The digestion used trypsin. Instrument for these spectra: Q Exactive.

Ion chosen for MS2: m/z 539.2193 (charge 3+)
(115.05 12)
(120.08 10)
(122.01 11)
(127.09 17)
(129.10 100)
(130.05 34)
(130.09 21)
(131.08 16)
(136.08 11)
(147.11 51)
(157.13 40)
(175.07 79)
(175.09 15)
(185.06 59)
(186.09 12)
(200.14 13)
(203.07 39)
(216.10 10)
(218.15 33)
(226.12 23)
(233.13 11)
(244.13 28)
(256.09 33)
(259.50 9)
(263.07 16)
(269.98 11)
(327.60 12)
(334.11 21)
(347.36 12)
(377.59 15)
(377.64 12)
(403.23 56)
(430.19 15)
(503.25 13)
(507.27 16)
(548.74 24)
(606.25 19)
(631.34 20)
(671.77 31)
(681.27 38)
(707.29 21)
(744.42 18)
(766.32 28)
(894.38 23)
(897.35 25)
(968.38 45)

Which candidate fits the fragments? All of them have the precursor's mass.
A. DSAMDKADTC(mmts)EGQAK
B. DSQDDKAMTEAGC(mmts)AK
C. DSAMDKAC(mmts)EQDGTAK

The answer is A. Ion types: b and y; matched: 11 for A, 4 for B and 9 for C.

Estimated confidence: 99%
Explained peaks:
y1-H2O 129.10
y1-NH3 130.09
y1 147.11
a2 175.07
b2-H2O 185.06
int GQ 186.09
y2-H2O 200.14
b2 203.07
y2 218.15
int DK 244.13
b3-H2O 256.09
y4 403.23
int DKAD 430.19
y10++ 548.74
y11++ 606.25
y12++ 671.77
y6 681.27
y13++ 707.29
y8 897.35
y9 968.38